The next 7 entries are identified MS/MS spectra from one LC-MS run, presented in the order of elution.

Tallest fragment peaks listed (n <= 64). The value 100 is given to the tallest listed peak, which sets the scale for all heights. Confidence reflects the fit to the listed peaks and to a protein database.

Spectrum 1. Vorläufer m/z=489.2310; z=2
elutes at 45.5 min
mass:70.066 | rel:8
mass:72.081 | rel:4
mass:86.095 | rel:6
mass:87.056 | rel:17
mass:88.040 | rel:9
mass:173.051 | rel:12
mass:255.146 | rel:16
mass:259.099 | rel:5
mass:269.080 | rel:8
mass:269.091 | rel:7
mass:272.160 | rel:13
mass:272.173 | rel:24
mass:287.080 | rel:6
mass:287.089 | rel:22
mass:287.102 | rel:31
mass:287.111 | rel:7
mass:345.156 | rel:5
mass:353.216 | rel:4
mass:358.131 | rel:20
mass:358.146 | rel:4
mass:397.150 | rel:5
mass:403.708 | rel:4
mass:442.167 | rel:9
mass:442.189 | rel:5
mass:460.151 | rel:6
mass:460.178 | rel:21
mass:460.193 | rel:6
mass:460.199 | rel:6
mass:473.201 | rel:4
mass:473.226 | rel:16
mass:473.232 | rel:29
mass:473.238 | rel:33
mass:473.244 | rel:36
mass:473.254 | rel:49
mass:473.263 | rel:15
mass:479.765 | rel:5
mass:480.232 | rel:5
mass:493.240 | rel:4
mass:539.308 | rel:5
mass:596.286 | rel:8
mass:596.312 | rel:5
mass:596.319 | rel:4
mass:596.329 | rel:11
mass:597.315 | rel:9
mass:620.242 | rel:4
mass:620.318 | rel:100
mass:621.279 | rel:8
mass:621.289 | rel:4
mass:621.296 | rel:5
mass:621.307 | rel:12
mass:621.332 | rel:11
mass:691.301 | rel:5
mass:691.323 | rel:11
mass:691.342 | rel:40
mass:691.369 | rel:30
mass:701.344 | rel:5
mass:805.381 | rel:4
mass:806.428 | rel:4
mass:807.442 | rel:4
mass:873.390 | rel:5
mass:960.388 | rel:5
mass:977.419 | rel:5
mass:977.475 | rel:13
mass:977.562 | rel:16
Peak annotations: {"272.173": "y2 +PR", "473.244": "y4 +SN", "620.318": "y5 +F", "691.342": "y6 +A", "805.381": "y7 +N", "173.051": "b2 +DG", "287.102": "b3 +N", "358.131": "b4 +A", "255.146": "y2-NH3", "269.091": "b3-H2O", "88.040": "a1", "259.099": "a3", "480.232": "prec-H2O++", "70.066": "Imm-P", "87.056": "Imm-N"}
Likeliest peptide: DGNAFSNPR, probability 0.99
Theoretical neutral mass: 976.4363 Da

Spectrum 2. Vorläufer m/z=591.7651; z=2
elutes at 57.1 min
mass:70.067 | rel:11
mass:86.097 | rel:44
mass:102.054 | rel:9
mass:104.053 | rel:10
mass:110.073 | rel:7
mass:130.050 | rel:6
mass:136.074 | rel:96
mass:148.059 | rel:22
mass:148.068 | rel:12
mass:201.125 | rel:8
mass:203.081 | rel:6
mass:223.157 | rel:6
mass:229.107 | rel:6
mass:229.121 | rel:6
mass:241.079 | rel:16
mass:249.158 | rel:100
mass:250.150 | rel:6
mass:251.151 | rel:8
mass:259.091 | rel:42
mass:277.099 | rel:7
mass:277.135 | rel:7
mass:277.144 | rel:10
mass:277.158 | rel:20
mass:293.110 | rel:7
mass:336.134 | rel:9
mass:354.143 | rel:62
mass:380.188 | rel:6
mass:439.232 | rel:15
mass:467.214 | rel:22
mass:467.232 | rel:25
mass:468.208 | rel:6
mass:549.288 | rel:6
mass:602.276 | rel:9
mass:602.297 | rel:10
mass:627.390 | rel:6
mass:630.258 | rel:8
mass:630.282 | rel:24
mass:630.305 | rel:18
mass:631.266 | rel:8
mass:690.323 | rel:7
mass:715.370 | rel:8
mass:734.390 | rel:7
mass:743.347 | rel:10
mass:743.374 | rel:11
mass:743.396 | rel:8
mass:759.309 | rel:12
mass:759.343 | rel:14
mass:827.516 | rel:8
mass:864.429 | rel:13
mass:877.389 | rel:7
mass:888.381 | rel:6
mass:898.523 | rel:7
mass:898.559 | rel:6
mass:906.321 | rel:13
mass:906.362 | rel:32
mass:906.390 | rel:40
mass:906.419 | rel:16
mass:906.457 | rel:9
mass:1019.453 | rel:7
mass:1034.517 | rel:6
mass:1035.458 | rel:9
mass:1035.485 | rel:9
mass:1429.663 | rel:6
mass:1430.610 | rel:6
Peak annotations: {"148.059": "y1 +E", "277.099": "y2 +E", "690.323": "y5 +HIY", "906.390": "y7 +SE", "1019.453": "y8 +L", "277.158": "b2 +YL", "630.282": "b5 +SEH", "743.374": "b6 +I", "906.419": "b7 +Y", "1035.485": "b8 +E", "130.050": "y1-H2O", "259.091": "y2-H2O", "888.381": "y7-H2O", "249.158": "a2", "602.297": "a5", "715.370": "a6", "201.125": "internal-LS", "223.157": "internal-HI-CO", "251.151": "internal-HI", "293.110": "internal-YE", "336.134": "internal-SEH-H2O", "354.143": "internal-SEH", "380.188": "internal-EHI", "86.097": "Imm-L/I", "102.054": "Imm-E", "110.073": "Imm-H", "136.074": "Imm-Y"}
Likeliest peptide: YLSEHIYEE, probability 0.99
Theoretical neutral mass: 1181.5241 Da

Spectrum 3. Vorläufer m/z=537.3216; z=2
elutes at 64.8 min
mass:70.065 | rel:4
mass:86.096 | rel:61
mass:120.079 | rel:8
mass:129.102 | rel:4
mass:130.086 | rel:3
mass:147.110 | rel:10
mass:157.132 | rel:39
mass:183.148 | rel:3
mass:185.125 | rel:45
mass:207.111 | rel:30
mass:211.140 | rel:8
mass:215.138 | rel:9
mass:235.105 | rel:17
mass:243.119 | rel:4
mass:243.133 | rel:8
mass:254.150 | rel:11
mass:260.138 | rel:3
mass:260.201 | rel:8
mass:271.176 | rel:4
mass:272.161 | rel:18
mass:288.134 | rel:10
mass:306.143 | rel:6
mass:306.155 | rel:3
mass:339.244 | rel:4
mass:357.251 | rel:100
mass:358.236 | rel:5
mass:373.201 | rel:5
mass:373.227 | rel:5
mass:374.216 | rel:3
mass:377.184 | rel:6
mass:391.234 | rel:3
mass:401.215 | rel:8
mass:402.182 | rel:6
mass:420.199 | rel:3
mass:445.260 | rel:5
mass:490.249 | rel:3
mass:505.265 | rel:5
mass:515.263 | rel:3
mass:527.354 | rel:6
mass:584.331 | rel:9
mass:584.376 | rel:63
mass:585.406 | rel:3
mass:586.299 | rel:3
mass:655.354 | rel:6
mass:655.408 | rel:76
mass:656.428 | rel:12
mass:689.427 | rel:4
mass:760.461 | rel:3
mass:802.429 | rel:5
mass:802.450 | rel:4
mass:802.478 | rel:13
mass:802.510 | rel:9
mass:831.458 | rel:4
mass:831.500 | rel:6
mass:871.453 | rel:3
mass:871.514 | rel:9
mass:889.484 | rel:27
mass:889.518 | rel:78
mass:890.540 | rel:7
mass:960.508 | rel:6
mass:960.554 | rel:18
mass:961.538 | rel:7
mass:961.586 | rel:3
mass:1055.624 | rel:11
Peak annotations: {"147.110": "y1 +K", "260.201": "y2 +L", "357.251": "y3 +P", "527.354": "y5 +GI", "584.376": "y6 +G", "655.408": "y7 +A", "802.478": "y8 +F", "889.518": "y9 +S", "445.260": "y9++", "960.554": "y10 +A", "185.125": "b2 +LA", "272.161": "b3 +S", "490.249": "b5 +FA", "129.102": "y1-H2O", "130.086": "y1-NH3", "339.244": "y3-H2O", "871.514": "y9-H2O", "254.150": "b3-H2O", "401.215": "b4-H2O", "586.299": "b7-H2O", "157.132": "a2", "183.148": "internal-IP-CO", "207.111": "internal-SF-CO", "211.140": "internal-IP", "235.105": "internal-SF", "288.134": "internal-ASF-H2O", "306.143": "internal-ASF", "377.184": "internal-ASFA", "70.065": "Imm-P", "86.096": "Imm-L/I", "120.079": "Imm-F"}
Likeliest peptide: LASFAGGIPLK, probability 0.99
Theoretical neutral mass: 1072.6281 Da

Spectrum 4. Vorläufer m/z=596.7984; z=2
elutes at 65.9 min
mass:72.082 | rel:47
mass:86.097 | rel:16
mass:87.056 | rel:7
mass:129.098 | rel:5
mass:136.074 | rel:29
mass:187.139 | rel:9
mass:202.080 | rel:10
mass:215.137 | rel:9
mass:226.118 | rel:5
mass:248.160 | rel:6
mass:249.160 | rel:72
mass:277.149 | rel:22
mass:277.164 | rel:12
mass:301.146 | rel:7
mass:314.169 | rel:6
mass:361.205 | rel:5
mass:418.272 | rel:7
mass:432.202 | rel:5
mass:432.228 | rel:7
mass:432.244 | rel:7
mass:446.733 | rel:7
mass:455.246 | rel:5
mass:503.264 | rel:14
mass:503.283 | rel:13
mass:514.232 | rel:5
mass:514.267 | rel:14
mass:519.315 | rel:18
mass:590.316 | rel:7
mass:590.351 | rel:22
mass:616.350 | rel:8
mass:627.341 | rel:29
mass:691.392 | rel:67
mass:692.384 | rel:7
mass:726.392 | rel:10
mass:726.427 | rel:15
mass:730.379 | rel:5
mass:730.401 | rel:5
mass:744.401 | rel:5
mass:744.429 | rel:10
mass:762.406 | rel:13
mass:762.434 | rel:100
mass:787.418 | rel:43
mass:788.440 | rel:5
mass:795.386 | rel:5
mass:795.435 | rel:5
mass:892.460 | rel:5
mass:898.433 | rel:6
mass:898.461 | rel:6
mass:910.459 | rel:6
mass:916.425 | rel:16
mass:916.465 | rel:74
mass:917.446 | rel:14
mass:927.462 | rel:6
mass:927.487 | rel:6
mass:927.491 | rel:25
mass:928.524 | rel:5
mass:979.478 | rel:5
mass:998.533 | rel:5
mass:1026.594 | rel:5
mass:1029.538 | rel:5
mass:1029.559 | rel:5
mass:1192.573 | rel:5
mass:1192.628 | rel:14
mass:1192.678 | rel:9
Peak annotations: {"361.205": "y2 +WR", "432.228": "y3 +A", "503.264": "y4 +A", "616.350": "y5 +L", "730.401": "y6 +N", "787.418": "y7 +G", "916.465": "y8 +E", "1029.538": "y9 +L", "277.149": "b2 +YL", "898.461": "y8-H2O", "249.160": "a2", "86.097": "Imm-L/I", "87.056": "Imm-N", "136.074": "Imm-Y"}
Likeliest peptide: YLEGNLAAWR, probability 0.99
Theoretical neutral mass: 1191.6037 Da

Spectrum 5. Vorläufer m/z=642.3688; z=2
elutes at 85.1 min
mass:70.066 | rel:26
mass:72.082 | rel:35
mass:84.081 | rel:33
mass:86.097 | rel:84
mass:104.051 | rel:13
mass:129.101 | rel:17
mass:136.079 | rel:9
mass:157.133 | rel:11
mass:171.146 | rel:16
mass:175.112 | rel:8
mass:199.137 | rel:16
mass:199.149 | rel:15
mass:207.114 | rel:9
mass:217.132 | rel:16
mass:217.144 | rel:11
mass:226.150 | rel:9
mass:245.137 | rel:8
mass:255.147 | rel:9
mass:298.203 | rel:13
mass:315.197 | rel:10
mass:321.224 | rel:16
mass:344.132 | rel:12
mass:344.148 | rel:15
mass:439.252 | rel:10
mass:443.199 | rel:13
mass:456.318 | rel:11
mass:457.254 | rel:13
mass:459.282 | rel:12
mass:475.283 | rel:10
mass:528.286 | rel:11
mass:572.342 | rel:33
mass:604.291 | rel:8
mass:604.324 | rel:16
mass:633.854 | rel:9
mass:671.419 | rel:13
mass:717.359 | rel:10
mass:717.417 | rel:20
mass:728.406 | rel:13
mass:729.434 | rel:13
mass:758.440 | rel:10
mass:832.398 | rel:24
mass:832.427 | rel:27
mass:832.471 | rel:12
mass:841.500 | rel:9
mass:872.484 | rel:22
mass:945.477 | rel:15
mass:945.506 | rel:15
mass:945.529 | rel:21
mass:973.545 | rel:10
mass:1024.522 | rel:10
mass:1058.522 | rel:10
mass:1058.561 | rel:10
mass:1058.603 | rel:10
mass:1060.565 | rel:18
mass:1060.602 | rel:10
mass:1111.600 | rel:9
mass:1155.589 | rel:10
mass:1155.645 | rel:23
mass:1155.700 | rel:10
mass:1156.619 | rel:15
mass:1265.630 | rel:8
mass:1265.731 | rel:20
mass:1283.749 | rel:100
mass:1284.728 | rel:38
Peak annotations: {"175.112": "y1 +R", "457.254": "y4 +ANP", "604.324": "y5 +F", "717.417": "y6 +I", "832.427": "y7 +D", "945.506": "y8 +I", "1058.603": "y9 +L", "1155.645": "y10 +P", "226.150": "b2 +KP", "255.147": "y2-NH3", "321.224": "b3-H2O", "633.854": "prec-NH3++", "1283.749": "prec", "439.252": "internal-PLID", "70.066": "Imm-P", "84.081": "Imm-K-NH3", "86.097": "Imm-L/I"}
Likeliest peptide: KPLIDIFANPR, probability 0.99
Theoretical neutral mass: 1282.7398 Da
Looks chimeric with: VVVIDDLISTGGSVLNAVR, charge 3, m/z 643.02; its peaks: y5 572.342, y6 671.419, y7 758.440, y9 872.484, y10 973.545, y11 1060.565

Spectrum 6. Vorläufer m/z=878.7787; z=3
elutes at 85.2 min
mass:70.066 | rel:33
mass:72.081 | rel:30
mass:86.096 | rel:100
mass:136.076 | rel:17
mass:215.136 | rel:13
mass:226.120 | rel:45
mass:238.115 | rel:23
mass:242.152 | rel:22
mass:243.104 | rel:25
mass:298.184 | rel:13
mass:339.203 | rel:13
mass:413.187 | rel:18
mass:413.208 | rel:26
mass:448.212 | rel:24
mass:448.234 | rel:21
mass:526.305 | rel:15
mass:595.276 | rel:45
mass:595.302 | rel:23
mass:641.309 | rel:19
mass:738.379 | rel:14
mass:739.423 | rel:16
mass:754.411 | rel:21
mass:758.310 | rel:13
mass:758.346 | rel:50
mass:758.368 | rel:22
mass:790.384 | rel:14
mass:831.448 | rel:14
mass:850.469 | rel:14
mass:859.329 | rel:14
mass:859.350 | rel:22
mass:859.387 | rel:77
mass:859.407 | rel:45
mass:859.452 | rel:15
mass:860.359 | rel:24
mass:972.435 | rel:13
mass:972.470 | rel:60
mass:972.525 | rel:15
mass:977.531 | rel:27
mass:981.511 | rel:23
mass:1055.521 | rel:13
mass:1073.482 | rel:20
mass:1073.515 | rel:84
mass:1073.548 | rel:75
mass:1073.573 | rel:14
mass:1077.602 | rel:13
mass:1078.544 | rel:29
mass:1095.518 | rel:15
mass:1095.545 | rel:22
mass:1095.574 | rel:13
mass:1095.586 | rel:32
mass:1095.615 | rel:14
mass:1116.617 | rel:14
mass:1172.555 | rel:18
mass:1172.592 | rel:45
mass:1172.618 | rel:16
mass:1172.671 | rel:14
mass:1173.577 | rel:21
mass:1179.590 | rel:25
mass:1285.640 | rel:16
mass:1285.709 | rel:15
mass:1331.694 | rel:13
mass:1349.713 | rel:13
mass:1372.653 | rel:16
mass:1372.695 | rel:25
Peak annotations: {"448.212": "y4", "595.276": "y5 +F", "758.346": "y6 +Y", "859.387": "y7 +T", "972.470": "y8 +L", "1073.515": "y9 +T", "1172.592": "y10 +V", "1285.640": "y11 +I", "1372.695": "y12 +S", "413.208": "b4", "526.305": "b5 +L", "1349.713": "b13", "1055.521": "y9-H2O", "1331.694": "b13-H2O", "215.136": "internal-TL", "242.152": "internal-QL", "243.104": "internal-NQ", "70.066": "Imm-P", "72.081": "Imm-V", "86.096": "Imm-L/I", "136.076": "Imm-Y", "1173.577": "y10 iso1"}
Likeliest peptide: VANQLNLLNNPASIVTLTYFGSER, probability 0.90
Theoretical neutral mass: 2633.3813 Da

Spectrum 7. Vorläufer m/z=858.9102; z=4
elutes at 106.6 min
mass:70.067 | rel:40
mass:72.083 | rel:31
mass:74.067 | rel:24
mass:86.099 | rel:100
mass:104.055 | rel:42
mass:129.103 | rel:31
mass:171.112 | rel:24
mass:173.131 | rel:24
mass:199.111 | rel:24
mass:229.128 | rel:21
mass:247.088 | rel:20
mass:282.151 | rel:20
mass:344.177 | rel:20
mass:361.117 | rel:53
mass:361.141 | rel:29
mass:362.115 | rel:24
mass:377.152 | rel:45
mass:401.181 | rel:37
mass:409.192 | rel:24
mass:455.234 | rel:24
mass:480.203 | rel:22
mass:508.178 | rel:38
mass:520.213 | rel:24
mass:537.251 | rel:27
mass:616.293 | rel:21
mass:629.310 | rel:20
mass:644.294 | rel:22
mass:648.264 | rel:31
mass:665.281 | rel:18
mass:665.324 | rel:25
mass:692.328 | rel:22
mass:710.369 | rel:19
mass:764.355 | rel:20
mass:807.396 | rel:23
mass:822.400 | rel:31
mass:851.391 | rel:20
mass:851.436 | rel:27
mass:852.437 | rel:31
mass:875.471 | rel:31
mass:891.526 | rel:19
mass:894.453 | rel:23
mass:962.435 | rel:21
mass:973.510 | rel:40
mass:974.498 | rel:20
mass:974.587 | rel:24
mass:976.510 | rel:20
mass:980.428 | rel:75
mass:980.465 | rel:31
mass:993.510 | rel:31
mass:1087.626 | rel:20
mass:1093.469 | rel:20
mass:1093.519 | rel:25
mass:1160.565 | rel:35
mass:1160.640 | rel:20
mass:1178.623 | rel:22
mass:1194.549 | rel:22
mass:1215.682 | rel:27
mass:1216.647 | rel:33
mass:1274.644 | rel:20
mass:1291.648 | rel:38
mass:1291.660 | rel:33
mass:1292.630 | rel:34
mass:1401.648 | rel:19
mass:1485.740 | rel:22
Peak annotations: {"409.192": "y3 +MMK", "537.251": "y4 +Q", "665.324": "y5 +Q", "764.355": "y6 +V", "851.391": "y7 +S", "980.465": "y8 +E", "1093.519": "y9 +I", "1194.549": "y10 +T", "1291.648": "y11 +P", "852.437": "y23+++", "361.117": "b3 +MND", "508.178": "b4 +F", "692.328": "b6 +IA", "129.103": "y1-H2O", "520.213": "y4-NH3", "648.264": "y5-NH3", "962.435": "y8-H2O", "1274.644": "y11-NH3", "344.177": "internal-IET", "70.067": "Imm-P", "72.083": "Imm-V", "86.099": "Imm-L/I", "104.055": "Imm-M", "362.115": "b3 iso1", "1292.630": "y11 iso1"}
Likeliest peptide: MNDFIADATGLHNLVVSIETPTIESVQQMMK, probability 0.90
Theoretical neutral mass: 3431.6775 Da

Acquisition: The study characterizes membrane vesicles shed by Lactobacillus species and compares the protein content of purified vesicles with that of the producing cell pellets. Vesicles and pellets were harvested at 60 h from anaerobic MRS cultures in biological triplicate and analysed by shotgun proteomics. Cells removed by repeated centrifugation and 0.45 µm filtration; vesicles pelleted by ultracentrifugation. Pellets lysed by pressure in n-propanol/ammonium bicarbonate; pressure-cycling trypsin digestion; C18 nano-LC 180 min gradient, TripleTOF 5600 data-dependent MS/MS. The sample: organism: Lactobacillus reuteri; strain: ATCC 23272; material: cell pellet; time: 60 h growth; medium: MRS broth, anaerobic. enzyme=trypsin. Instrument for these spectra: TripleTOF 5600.